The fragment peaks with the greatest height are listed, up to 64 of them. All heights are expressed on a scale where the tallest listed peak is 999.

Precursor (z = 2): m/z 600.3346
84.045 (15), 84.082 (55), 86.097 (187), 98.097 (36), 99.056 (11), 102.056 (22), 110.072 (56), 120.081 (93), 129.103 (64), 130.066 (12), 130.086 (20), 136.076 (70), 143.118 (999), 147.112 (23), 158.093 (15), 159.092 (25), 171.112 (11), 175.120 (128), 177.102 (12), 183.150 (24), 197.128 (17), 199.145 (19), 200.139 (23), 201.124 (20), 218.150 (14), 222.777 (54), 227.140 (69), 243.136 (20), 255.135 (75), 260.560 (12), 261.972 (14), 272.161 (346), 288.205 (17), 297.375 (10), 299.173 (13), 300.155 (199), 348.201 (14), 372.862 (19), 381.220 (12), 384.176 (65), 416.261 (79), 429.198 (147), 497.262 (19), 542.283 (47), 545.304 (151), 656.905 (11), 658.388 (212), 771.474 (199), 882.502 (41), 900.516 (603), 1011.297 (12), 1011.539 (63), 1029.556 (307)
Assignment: (+57.02)-LEELLEQIR
Assignment confidence: 80%
Close rivals: other (confidence 20%)
Peaks accounted for: 84.05 (imm(E-H2O)), 86.10 (imm(L/I)), 102.06 (imm(E)), 143.12 (a1), 158.09 (y1-NH3), 171.11 (b1), 175.12 (y1), 243.14 (int EL), 272.16 (a2), 288.21 (y2), 300.16 (b2), 416.26 (y3), 429.20 (b3), 542.28 (b4), 545.30 (y4), 658.39 (y5), 771.47 (y6), 882.50 (y7-H2O), 900.52 (y7), 1011.54 (y8-H2O), 1029.56 (y8)

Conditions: The sample was taken from Verticillium dahliae JR2. The study tests whether the clock proteins Frq and Frh of the plant pathogenic fungus Verticillium dahliae form a complex, and whether this depends on arginine 806 of Frh. GFP pull-downs from strains expressing Frh-GFP or Frh(R806H)-GFP were compared with a wild-type control carrying free GFP, in three biological replicates. Cleaved with trypsin. MS instrument: Q Exactive HF. Note that fragments of known charge are reported as if singly charged.